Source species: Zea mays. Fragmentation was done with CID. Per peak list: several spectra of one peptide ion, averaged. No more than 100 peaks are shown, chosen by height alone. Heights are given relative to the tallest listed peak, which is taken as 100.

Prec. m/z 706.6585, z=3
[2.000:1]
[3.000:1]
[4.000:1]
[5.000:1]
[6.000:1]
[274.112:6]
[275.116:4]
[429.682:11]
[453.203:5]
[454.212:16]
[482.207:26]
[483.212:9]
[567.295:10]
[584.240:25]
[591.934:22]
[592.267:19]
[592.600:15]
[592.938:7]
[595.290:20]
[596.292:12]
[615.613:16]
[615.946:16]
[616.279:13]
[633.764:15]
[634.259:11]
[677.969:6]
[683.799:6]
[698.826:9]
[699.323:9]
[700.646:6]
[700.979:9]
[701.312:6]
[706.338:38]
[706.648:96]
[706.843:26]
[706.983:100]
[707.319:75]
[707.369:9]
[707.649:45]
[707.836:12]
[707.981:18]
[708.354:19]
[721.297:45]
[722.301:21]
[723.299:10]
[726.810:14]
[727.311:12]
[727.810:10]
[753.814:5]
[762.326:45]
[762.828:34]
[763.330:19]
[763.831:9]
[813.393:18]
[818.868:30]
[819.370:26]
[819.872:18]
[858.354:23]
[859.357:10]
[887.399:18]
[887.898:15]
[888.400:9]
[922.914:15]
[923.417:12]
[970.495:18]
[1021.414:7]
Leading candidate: SWAHLASVSSAYHHMYDR
Confidence: 0.99
Modified residues: none
Calculated mass: 2116.9537 Da
Matched intensity: 85%
Bond coverage: 11 of 17
Order taken from the database: S1-W2, S7-V8, S9-A11, Y16-R18
Fragment assignments:
| m/z | ion |
|---|---|
| 453.203 | y(3) +YDR |
| 584.240 | y(4) +M |
| 721.297 | y(5) +H |
| 858.354 | y(6) +H |
| 429.682 | y(6)^2 |
| 1021.414 | y(7) +Y |
| 633.764 | y(10)^2 +SSA |
| 726.810 | y(12)^2 +SV |
| 762.326 | y(13)^2 +A |
| 818.868 | y(14)^2 +L |
| 887.399 | y(15)^2 +H |
| 591.934 | y(15)^3 |
| 922.914 | y(16)^2 +A |
| 615.613 | y(16)^3 |
| 274.112 | b(2) +SW |
| 482.207 | b(4) +AH |
| 595.290 | b(5) +L |
| 699.323 | b(13)^2 |
| 753.814 | y(13)-NH3^2 |
| 454.212 | a(4) |
| 567.295 | a(5) |
| 700.646 | parent-H2O^3 |
| 700.979 | parent-NH3^3 |
| 706.648 | parent^3 |
| 275.116 | internal-HH |
| 483.212 | b(4)+i |
| 592.267 | y(15)^3+i |
| 592.600 | y(15)^3+2i |
| 592.938 | y(15)^3+3i |
| 596.292 | b(5)+i |
| 615.946 | y(16)^3+i |
| 616.279 | y(16)^3+2i |
| 634.259 | y(10)^2+i |
| 701.312 | parent-NH3^3+i |
| 706.983 | parent^3+i |
| 707.319 | parent^3+2i |
| 707.649 | parent^3+3i |
| 722.301 | y(5)+i |
| 723.299 | y(5)+2i |
| 727.311 | y(12)^2+i |
| 727.810 | y(12)^2+2i |
| 762.828 | y(13)^2+i |
| 763.330 | y(13)^2+2i |
| 763.831 | y(13)^2+3i |
| 819.370 | y(14)^2+i |
| 819.872 | y(14)^2+2i |
| 859.357 | y(6)+i |
| 887.898 | y(15)^2+i |
| 888.400 | y(15)^2+2i |
| 923.417 | y(16)^2+i |